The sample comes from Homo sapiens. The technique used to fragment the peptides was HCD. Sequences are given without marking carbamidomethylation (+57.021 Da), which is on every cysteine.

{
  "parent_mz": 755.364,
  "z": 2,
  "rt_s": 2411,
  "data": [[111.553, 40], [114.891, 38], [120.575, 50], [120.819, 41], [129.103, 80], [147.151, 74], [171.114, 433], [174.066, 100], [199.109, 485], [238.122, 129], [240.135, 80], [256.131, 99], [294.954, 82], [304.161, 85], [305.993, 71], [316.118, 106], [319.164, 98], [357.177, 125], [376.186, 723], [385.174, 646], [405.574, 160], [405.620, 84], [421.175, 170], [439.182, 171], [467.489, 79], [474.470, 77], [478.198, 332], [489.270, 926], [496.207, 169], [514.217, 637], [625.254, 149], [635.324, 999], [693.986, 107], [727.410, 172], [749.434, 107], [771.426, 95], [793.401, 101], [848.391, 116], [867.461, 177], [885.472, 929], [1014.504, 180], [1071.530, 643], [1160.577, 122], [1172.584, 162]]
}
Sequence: (-17.03)-QEPTGEEPAVLGGDK - 0.99
Modified residues: cyclisation to pyroglutamate on the N-terminus | Chemical formula: C64H100N16O26 | Theoretical neutral mass: 1508.6995 Da | Explained intensity: 81% | Bonds covered: 8 of 14 | Protein: DNA oxidative demethylase ALKBH2 (ALKBH2, Q6NS38) | Protein positions: 20-34 | Taxon: Homo sapiens | Measured neutral mass: 1508.713 Da | Order not fixed by the main ion series: Q1-E2, E7-V10, G13-K15
Peaks accounted for: 129.103 [y1-H2O] | 171.114 [int AV] | 199.109 [int PT] | 238.122 [int PTG-H2O] | 256.131 [int PTG] | 316.118 [int GEE] | 319.164 [y3] | 376.186 [y4] | 385.174 [int EPTG] | 421.175 [b4-H2O] | 439.182 [b4] | 478.198 [b5-H2O] | 489.270 [y5] | 496.207 [b5] | 514.217 [int PTGEE] | 625.254 [b6] | 635.324 [y13 2+] | 867.461 [y9-H2O] | 885.472 [y9] | 1014.504 [y10] | 1071.530 [y11] | 1172.584 [y12]